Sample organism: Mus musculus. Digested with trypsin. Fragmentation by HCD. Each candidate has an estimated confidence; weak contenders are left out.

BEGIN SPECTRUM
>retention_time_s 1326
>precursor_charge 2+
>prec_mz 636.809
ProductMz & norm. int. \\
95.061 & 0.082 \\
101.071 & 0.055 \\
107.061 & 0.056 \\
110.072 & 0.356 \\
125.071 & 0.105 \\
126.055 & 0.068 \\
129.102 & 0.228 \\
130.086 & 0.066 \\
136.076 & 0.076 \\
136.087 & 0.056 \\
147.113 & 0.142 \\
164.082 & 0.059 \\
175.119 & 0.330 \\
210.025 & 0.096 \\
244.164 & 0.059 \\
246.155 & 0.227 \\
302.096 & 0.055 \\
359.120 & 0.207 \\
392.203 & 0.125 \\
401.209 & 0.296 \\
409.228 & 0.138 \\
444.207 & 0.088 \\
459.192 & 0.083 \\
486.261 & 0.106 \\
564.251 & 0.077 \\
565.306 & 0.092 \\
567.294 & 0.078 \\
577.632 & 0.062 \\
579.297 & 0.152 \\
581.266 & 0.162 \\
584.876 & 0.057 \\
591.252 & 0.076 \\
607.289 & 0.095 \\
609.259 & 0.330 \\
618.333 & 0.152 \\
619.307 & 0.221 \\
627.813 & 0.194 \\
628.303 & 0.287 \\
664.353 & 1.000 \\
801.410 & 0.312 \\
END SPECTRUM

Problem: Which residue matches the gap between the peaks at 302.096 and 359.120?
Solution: Gap 57.024: glycine (G), residue mass 57.021.

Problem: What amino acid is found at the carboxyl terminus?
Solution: The residue is arginine (R).

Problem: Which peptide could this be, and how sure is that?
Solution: DGEGIHPSAPHR
Estimated probability: 99%

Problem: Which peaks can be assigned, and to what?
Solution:
175.119,y(1)
409.228,y(3)
567.294,y(5)
664.353,y(6)
801.410,y(7)
401.209,y(7)^2
486.261,y(9)^2
579.297,y(11)^2
302.096,b(3)
359.120,b(4)
609.259,b(6)
392.203,y(3)-NH3
591.252,b(6)-H2O
581.266,a(6)
628.303,prec-NH3^2
110.072,immonium H

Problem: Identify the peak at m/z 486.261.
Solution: m/z 486.261: y(9)^2, the last 9 residues (GIHPSAPHR), charge 2+.

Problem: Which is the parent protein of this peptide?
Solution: Sorting nexin-27 (Snx27, Q3UHD6), residues 5 to 16.

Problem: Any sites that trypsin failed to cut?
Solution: Count: 0.